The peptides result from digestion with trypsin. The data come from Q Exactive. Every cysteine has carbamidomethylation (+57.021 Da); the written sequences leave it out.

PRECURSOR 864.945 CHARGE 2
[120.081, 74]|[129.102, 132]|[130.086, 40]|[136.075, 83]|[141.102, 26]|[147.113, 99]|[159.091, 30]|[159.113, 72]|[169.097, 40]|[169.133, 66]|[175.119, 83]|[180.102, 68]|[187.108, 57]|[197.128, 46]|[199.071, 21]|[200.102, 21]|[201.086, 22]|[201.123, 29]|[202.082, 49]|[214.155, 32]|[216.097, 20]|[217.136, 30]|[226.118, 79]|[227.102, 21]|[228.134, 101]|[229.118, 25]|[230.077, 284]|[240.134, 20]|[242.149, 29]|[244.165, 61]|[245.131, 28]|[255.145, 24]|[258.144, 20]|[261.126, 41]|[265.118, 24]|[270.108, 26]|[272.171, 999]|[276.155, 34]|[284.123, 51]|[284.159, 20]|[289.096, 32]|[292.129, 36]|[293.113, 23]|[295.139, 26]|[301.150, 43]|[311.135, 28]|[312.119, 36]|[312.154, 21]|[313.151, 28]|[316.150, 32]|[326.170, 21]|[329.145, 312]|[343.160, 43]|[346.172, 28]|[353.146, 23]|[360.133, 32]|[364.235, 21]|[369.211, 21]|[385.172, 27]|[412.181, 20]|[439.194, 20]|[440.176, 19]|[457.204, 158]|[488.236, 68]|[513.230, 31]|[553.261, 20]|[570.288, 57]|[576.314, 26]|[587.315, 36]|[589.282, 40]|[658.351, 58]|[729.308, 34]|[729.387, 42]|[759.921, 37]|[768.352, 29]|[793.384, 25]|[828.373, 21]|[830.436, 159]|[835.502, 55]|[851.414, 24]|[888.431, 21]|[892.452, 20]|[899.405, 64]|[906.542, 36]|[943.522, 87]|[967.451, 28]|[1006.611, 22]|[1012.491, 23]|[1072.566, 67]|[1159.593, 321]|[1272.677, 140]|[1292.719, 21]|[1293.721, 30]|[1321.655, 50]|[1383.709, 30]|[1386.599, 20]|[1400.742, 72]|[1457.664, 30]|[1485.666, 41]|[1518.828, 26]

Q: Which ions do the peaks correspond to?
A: 175.119 y1; 201.123 internal IS; 202.082 a2; 214.155 internal QI-CO; 228.134 internal VQ; 230.077 b2; 242.149 internal QI; 255.145 y2-NH3; 272.171 y2; 301.150 a3; 311.135 b3-H2O; 312.119 b3-NH3; 316.150 internal VTD; 329.145 b3; 343.160 internal DVQ; 439.194 b4-H2O; 440.176 b4-NH3; 457.204 b4; 553.261 b5-NH3; 570.288 b5; 587.315 y5; 658.351 y6; 729.387 y7; 768.352 b7-H2O; 830.436 y8; 943.522 y9; 1072.566 y10; 1159.593 y11; 1272.677 y12; 1383.709 y13-NH3; 1400.742 y13

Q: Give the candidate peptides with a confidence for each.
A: NDVQISEITAAVTDPR
Estimated probability: 99%
Runners-up: -

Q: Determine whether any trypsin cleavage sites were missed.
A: Zero.

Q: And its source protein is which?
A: ST14 transmembrane serine protease matriptase (st14, A0A671TUD1), residues 183 to 198.